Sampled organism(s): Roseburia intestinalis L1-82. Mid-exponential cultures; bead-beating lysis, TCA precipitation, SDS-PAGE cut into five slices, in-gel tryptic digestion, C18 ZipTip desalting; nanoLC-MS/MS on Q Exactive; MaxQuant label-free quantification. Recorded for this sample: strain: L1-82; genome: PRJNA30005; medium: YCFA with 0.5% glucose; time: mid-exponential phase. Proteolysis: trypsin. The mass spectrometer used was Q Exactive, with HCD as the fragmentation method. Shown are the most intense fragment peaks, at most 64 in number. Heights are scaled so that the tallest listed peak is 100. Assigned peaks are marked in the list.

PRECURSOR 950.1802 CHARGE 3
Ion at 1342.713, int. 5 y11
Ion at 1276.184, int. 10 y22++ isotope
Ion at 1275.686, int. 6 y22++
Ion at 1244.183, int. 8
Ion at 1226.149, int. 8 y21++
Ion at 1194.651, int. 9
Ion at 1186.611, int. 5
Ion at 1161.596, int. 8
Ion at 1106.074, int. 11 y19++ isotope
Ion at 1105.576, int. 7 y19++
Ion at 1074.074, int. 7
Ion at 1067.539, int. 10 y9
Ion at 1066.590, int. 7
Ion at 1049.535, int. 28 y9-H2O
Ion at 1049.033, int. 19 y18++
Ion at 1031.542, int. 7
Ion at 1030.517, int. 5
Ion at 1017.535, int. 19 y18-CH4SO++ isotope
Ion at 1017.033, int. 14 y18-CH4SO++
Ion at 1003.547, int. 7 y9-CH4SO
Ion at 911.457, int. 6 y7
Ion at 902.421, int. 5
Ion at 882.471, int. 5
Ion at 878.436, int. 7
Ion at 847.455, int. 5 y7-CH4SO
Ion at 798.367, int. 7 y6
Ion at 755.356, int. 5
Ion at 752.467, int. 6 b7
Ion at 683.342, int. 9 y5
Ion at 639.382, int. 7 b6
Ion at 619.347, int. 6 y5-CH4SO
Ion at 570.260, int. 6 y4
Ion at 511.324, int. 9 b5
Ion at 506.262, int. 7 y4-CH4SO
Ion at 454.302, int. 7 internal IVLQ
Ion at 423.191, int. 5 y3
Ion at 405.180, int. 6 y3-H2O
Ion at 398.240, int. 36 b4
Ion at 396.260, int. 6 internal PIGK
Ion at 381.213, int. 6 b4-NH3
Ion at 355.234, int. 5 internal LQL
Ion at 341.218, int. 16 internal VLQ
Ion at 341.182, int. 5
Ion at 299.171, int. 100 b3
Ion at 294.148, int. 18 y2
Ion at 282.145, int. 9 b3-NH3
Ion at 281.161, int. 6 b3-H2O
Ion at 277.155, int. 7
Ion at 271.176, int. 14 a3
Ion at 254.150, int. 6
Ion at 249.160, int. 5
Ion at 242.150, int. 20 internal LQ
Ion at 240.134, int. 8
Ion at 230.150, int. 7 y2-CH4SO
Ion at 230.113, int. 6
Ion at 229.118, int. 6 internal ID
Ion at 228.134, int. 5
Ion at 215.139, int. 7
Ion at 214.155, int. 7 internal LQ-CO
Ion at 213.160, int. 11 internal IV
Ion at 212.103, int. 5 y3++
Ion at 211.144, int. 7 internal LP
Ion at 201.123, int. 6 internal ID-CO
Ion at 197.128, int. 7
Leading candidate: NAIVLQLPIGKEDDFKGVIDLFEM[Oxidation]K (confident)
Mods: oxidation on M24
Formula: C130H210N30O39S
Precursor error: +3.4 ppm
Explained intensity: 79%
Neutral mass: 2847.519 Da
Order taken from the database: N1-I3, P8-D14, F15-K16, G17-V18, M24-K25